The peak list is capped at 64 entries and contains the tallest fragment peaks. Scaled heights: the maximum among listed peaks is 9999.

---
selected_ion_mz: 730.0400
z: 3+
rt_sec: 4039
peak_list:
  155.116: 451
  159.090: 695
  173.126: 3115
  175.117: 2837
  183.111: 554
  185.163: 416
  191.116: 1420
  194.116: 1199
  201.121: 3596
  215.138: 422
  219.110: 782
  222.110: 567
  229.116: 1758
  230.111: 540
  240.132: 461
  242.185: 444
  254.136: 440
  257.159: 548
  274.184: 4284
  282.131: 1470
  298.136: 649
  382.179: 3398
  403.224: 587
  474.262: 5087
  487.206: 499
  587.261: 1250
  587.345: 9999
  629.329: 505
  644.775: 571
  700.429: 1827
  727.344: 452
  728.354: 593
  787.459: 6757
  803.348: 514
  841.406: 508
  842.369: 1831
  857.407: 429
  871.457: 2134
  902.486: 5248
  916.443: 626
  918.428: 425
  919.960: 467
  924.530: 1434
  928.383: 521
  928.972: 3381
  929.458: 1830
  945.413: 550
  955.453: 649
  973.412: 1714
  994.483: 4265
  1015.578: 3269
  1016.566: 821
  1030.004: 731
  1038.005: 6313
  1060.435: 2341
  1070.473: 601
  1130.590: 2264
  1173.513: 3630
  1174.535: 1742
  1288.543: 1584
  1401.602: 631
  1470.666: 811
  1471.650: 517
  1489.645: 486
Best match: LSMDNNRNLDLDSIIAEVR
Conf.: very high
Modifications: none
Theoretical neutral mass: 2187.0954 Da
Precursor mass error: +1.3 ppm
Share of listed intensity explained: 68%
Bonds covered: 15 of 18
Annotation: 173.126 a2; 175.117 y1; 183.111 b2-18; 201.121 b2; 229.116 int LD; 257.159 y2-17; 274.184 y2; 403.224 y3; 474.262 y4; 587.261 b10(2+); 587.345 y5; 700.429 y6; 787.459 y7; 871.457 y15(2+); 902.486 y8; 919.960 y16-18(2+); 928.383 b8-17; 928.972 y16(2+); 945.413 b8; 994.483 y17(2+); 1015.578 y9; 1038.005 y18(2+); 1130.590 y10; 1173.513 b10; 1470.666 b13-18; 1471.650 b13-17

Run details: The specimen is from Homo sapiens. Conditions of this sample: material: urine; method: MStern blot, Q Exactive, 75 min gradient, DDA. The peptide ions were fragmented by HCD.